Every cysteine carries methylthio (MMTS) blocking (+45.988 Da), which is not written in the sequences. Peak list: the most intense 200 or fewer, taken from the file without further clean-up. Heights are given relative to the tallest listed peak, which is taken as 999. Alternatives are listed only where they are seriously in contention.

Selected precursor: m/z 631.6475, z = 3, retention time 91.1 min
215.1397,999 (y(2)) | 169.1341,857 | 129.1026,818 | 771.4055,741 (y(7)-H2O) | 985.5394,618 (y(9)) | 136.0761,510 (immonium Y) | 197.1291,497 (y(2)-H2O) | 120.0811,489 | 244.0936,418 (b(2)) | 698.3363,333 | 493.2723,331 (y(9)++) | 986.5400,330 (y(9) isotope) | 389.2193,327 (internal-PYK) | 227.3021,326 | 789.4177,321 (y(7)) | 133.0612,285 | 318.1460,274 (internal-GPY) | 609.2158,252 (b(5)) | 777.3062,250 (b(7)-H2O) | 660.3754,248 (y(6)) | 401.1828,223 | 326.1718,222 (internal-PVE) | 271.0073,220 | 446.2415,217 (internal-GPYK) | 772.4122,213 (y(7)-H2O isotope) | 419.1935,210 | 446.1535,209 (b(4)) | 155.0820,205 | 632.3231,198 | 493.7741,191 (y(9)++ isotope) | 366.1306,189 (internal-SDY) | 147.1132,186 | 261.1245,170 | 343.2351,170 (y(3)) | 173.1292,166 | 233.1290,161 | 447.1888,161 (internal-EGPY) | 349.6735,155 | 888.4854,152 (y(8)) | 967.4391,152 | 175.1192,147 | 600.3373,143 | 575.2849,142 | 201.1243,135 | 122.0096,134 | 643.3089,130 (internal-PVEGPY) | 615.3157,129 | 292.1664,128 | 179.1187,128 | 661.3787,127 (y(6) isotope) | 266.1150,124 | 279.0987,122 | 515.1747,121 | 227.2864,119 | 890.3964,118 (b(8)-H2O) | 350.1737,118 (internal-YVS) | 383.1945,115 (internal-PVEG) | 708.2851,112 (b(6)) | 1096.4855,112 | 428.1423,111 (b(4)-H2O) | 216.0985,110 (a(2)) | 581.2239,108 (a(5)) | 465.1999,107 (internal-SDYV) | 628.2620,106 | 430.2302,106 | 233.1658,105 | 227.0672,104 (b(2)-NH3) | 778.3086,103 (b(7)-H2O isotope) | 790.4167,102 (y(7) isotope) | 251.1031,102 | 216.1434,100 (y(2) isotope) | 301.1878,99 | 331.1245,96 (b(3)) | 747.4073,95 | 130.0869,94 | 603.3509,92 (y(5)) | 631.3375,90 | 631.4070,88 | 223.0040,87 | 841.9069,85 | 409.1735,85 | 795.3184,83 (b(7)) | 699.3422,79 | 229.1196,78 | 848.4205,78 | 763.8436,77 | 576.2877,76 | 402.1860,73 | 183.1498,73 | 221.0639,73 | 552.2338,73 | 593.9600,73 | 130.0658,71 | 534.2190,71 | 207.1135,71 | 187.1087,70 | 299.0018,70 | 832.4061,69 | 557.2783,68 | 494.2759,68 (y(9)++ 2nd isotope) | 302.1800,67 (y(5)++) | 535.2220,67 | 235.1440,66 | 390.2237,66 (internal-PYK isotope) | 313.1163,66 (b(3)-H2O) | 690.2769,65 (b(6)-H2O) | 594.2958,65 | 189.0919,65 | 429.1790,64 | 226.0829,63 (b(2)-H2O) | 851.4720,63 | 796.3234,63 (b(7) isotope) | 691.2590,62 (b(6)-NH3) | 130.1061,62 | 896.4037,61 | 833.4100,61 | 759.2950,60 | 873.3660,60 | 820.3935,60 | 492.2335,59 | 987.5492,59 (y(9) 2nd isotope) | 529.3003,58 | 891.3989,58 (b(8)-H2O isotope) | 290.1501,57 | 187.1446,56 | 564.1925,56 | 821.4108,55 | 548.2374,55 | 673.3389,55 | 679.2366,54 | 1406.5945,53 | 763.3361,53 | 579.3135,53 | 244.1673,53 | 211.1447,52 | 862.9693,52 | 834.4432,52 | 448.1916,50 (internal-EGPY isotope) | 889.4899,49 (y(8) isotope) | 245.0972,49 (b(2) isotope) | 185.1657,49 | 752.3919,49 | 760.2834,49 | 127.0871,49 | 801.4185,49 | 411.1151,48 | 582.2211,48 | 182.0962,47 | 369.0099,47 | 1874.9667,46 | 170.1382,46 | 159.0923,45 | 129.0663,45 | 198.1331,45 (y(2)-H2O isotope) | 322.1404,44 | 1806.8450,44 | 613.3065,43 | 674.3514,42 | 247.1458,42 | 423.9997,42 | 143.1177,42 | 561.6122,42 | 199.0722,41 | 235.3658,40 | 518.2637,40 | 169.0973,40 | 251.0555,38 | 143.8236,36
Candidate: DQSDYVSIPVEGPYKPV
Confidence in the match: 0.99
Chemical formula: C86H129N19O29 | Calculated monoisotopic mass: 1891.9204 Da | Error: +0.2 ppm | Intensity explained: 47% | Bond coverage: 13 of 16 | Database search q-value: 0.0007 | Source protein: Adenosylhomocysteinase 2 (SAHH2, Q9LK36) | Protein's organism: Arabidopsis thaliana | Neutral mass: 1891.921 Da | Termini: one end was not made by the enzyme

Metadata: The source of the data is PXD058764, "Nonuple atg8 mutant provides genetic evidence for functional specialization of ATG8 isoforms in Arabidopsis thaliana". The specimen is from Arabidopsis thaliana. Experimental condition: strain: Col-0; material: seedlings, 7-day-old; extract: streptavidin pull-down of biotinylated proteins, on-bead trypsin digest. The protease here was trypsin. Precursors were fragmented using HCD; instrument: Orbitrap Exploris 480.